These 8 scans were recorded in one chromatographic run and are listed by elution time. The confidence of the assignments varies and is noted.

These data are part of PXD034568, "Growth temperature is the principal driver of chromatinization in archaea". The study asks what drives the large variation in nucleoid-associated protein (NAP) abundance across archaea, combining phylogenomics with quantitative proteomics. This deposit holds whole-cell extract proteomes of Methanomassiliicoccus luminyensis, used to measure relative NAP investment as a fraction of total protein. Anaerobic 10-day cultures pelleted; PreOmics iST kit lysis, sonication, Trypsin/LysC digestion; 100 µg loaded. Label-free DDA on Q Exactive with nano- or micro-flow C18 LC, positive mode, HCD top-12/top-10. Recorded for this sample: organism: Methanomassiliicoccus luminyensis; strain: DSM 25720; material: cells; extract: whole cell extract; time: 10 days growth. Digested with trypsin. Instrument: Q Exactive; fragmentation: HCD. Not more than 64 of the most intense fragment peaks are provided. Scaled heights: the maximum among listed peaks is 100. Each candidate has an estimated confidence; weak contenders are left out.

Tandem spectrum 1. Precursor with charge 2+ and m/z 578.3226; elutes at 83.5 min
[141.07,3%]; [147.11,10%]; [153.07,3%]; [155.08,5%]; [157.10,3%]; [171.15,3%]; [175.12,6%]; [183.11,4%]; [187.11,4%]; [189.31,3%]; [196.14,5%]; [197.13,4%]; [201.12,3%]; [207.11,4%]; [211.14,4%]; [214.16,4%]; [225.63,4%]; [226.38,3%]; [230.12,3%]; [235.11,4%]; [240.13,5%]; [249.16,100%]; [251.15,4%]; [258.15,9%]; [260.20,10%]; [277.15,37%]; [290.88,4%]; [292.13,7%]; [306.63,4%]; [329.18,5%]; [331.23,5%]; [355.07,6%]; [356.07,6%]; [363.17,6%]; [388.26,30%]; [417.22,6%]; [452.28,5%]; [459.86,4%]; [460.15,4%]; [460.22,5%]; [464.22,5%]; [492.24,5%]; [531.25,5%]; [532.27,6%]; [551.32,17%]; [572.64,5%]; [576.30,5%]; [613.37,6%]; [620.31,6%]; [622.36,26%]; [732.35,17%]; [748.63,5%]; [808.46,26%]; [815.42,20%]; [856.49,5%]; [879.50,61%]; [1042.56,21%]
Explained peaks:
147.11  y1
260.20  y2
331.23  y3
388.26  y4
551.32  y5
622.36  y6
808.46  y8
879.50  y9
1042.56  y10
277.15  b2
417.22  b4-H2O
249.16  a2
187.11  int SV
207.11  int YA-CO
235.11  int YA
240.13  int ASV-H2O
258.15  int ASV
292.13  int AYG
329.18  int ASVA
363.17  int AYGA
Peptide candidates:
1) IYASVAYGAIK, 0.99
Modifications: none; Precursor mass error: -2.5 ppm; Measured neutral mass: 1154.631 Da

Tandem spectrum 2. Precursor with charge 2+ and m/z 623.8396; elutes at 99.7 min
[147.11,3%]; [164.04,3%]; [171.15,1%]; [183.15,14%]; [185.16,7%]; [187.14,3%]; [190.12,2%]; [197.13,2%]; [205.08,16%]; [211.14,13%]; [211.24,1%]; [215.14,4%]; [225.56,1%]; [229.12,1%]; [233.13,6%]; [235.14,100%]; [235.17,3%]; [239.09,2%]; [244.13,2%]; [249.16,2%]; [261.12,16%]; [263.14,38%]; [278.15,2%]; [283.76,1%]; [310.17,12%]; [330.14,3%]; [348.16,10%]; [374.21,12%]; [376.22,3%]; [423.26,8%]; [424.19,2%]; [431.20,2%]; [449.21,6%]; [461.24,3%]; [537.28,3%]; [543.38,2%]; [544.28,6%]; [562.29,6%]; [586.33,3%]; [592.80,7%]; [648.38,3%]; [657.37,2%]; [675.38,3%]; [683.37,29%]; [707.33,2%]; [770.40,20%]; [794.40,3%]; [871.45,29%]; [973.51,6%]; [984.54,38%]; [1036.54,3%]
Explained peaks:
147.11  y1
310.17  y2
423.26  y3
586.33  y4
683.37  y5
770.40  y6
871.45  y7
984.54  y8
263.14  b2
376.22  b3
235.14  a2
187.14  int IT-CO
197.13  int IT-H2O
215.14  int IT
233.13  int PY-CO
261.12  int PY
330.14  int SPY-H2O
348.16  int SPY
374.21  int PYL
461.24  int SPYL
Peptide candidates:
1) YVITSPYLYK, 0.99
Modifications: none; Precursor mass error: +0.1 ppm; Measured neutral mass: 1245.665 Da

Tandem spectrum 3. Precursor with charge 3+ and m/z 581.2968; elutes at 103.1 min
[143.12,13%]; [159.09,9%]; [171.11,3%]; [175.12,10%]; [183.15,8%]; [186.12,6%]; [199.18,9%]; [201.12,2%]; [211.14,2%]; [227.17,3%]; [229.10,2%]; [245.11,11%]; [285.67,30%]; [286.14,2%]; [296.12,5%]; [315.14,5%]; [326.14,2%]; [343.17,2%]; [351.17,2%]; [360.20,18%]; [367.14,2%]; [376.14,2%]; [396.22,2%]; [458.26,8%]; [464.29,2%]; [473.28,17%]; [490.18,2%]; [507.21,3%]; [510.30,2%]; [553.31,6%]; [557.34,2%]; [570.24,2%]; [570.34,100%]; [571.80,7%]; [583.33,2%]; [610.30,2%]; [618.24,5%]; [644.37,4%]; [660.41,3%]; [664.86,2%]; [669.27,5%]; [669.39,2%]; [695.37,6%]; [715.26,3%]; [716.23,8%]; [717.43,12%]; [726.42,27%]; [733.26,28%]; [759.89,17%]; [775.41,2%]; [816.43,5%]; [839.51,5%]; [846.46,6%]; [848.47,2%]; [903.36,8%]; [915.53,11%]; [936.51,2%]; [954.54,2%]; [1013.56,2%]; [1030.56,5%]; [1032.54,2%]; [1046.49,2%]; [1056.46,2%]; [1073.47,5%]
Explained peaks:
175.12  y1
360.20  y3
473.28  y4
570.34  y5
285.67  y5^2
726.42  y7
839.51  y8
954.54  y9
171.11  b2
903.36  b8
1073.47  b10
343.17  y3-NH3
553.31  y5-NH3
1056.46  b10-NH3
143.12  a2
183.15  int IP-CO
211.14  int IP
229.10  int PM
376.14  int PMM[Oxidation]
396.22  int PLGQ
490.18  int PMM[Oxidation]N
733.26  int PMM[Oxidation]NQD
Peptide candidates:
1) GIPMM[Oxidation]NQDIGVPLGQR, 0.55
2) GIPM[Oxidation]MNQDIGVPLGQR, 0.45
Measured neutral mass: 1740.869 Da

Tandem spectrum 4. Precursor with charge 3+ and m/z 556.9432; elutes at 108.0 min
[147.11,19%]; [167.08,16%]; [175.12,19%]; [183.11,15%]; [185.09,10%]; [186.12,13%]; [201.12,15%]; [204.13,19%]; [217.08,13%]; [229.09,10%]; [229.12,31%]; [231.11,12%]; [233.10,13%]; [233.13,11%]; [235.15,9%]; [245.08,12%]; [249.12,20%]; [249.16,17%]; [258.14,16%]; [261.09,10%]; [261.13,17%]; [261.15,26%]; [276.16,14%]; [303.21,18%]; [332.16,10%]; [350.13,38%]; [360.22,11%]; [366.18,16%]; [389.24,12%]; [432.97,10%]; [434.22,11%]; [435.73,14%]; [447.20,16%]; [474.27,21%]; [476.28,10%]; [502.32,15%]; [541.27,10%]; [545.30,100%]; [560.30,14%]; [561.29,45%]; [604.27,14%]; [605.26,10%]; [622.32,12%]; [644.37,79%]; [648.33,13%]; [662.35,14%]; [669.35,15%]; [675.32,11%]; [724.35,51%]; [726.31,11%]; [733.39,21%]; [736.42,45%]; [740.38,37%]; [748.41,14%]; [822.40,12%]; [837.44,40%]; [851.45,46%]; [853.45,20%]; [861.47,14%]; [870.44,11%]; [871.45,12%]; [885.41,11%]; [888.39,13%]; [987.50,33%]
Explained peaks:
147.11  y1
276.16  y2
389.24  y3
502.32  y4
736.42  y6
851.45  y7
561.29  y10^2
669.35  y12^2
261.13  b2
332.16  b3
447.20  b4
605.26  b6
258.14  y2-H2O
233.13  a2
350.13  int DAY
Peptide candidates:
1) M[Oxidation]LADTGNVDAYLIEK, 0.99
Modifications: oxidation on M1; Precursor mass error: +0.1 ppm; Measured neutral mass: 1667.808 Da

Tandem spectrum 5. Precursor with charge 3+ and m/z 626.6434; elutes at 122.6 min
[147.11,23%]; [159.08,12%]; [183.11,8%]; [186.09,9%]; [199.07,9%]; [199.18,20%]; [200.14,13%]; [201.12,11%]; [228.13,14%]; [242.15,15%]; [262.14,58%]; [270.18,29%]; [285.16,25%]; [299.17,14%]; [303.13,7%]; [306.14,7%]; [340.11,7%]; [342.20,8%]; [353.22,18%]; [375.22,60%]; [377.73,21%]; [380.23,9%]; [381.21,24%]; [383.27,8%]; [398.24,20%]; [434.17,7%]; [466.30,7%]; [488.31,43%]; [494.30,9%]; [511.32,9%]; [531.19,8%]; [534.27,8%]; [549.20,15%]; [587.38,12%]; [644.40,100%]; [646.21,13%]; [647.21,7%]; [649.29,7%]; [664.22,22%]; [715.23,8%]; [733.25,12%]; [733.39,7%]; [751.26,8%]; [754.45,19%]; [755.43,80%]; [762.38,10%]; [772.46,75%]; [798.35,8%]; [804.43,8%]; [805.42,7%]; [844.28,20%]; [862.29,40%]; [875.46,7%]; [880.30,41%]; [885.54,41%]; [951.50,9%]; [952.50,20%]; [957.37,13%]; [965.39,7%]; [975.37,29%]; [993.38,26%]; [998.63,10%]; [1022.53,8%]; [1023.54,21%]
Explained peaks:
147.11  y1
262.14  y2
375.22  y3
488.31  y4
587.38  y5
644.40  y6
772.46  y7
885.54  y8
998.63  y9
159.08  b2
303.13  b4
434.17  b5
549.20  b6
664.22  b7
880.30  b9
993.38  b10
754.45  y7-H2O
755.43  y7-NH3
377.73  y7-H2O^2
531.19  b6-H2O
646.21  b7-H2O
733.25  b8-H2O
862.29  b9-H2O
975.37  b10-H2O
186.09  int QG
242.15  int IQ
270.18  int GVI
285.16  int QGV
299.17  int IQG
342.20  int IID
383.27  int GVII
398.24  int IQGV
Peptide candidates:
1) TGGSMDDSELIQGVIIDK, 0.99
Modifications: none; Precursor mass error: -0.2 ppm; Measured neutral mass: 1876.908 Da

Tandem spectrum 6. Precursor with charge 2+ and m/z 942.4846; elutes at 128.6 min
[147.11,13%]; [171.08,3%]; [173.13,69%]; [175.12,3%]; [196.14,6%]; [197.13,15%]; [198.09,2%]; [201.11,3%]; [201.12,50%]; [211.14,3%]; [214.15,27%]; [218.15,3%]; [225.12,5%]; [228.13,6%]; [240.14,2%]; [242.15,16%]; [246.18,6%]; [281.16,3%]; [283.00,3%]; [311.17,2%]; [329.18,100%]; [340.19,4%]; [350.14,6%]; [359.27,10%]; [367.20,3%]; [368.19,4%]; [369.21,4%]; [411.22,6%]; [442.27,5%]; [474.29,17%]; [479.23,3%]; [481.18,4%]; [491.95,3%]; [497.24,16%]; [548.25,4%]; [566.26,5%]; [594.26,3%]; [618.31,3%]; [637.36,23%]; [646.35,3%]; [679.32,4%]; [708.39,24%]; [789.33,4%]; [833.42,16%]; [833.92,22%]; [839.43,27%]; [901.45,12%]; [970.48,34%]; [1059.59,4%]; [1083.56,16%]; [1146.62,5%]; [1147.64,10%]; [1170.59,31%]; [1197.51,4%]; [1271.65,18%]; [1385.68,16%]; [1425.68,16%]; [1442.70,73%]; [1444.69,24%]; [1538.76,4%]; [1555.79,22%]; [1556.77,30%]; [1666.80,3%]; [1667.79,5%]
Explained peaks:
147.11  y1
246.18  y2
359.27  y3
474.29  y4
637.36  y5
708.39  y6
839.43  y7
970.48  y8
1083.56  y9
1170.59  y10
1271.65  y11
1385.68  y12
1442.70  y13
1555.79  y14
201.12  b2
329.18  b3
442.27  b4
1425.68  y13-NH3
1538.76  y14-NH3
833.42  y15-H2O^2
833.92  y15-NH3^2
311.17  b3-H2O
173.13  a2
214.15  int QI-CO
228.13  int VQ
242.15  int QI
350.14  int AYD
481.18  int MAYD
Peptide candidates:
1) TVQIGNTSLMMAYDLVK, 0.99
Modifications: none; Precursor mass error: +0.7 ppm; Measured neutral mass: 1882.955 Da

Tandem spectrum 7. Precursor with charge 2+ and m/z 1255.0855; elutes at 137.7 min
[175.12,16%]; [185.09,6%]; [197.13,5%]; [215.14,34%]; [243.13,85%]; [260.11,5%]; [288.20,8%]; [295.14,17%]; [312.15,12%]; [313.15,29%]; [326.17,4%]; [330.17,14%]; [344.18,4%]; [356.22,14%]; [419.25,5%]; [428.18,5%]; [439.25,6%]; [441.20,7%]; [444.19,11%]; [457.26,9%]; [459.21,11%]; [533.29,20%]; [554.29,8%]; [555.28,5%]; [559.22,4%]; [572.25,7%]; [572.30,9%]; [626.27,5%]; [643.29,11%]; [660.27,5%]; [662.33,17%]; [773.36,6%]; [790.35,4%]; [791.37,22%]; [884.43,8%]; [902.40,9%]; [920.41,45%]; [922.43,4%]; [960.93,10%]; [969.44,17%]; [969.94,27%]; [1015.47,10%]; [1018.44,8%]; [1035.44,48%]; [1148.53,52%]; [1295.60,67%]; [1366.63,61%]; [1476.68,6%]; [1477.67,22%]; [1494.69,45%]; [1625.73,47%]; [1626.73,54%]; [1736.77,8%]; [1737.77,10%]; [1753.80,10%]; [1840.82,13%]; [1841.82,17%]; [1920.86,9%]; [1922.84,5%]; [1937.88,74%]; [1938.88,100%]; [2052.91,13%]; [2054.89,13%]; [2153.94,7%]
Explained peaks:
175.12  y1
288.20  y2
419.25  y3
533.29  y4
662.33  y5
791.37  y6
920.41  y7
1035.44  y8
1148.53  y9
1295.60  y10
1366.63  y11
1494.69  y12
1625.73  y13
1753.80  y14
1840.82  y15
1937.88  y16
969.44  y16^2
2052.91  y17
2153.94  y18
243.13  b2
356.22  b3
457.26  b4
572.30  b5
884.43  b8
1015.47  b9
773.36  y6-H2O
902.40  y7-H2O
1476.68  y12-H2O
1477.67  y12-NH3
1736.77  y14-NH3
1920.86  y16-NH3
960.93  y16-NH3^2
1018.44  y17-NH3^2
439.25  b4-H2O
215.14  a2
185.09  int PS
260.11  int QM
295.14  int PSQ-H2O
312.15  int ITD-H2O
313.15  int PSQ
326.17  int EIT-H2O
330.17  int ITD
344.18  int EIT
428.18  int DPSQ
444.19  int PSQM
459.21  int EITD
572.25  int PSQMQ
643.29  int PSQMQA
969.94  y16^2 M+1
1626.73  y13 M+1
1737.77  y14-NH3 M+1
1841.82  y15 M+1
1938.88  y16 M+1
Peptide candidates:
1) IEITDPSQMQAFLDEEENMLR, 0.99
Modifications: none; Precursor mass error: +2.1 ppm; Measured neutral mass: 2508.156 Da

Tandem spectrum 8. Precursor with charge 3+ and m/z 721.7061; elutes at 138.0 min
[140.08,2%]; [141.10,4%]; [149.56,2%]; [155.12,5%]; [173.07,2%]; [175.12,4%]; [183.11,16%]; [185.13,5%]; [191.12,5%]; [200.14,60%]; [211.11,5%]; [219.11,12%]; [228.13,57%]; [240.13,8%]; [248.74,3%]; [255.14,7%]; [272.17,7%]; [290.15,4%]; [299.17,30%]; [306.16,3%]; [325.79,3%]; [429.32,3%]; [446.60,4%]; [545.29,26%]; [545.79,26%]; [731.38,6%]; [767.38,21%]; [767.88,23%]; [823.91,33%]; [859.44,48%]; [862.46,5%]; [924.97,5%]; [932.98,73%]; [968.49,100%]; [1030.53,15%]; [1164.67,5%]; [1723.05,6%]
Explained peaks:
175.12  y1
272.17  y2
731.38  y7
545.29  y10^2
767.38  y14^2
823.91  y15^2
859.44  y16^2
932.98  y17^2
968.49  y18^2
228.13  b2
299.17  b3
255.14  y2-NH3
211.11  b2-NH3
200.14  a2
185.13  int LA
191.12  int AF-CO
219.11  int AF
290.15  int AFA
545.79  y10^2 M+1
767.88  y14^2 M+1
Peptide candidates:
1) NLAFALSELDRMASAMGLPR, 0.90
Modifications: none; Precursor mass error: -0.5 ppm; Measured neutral mass: 2162.096 Da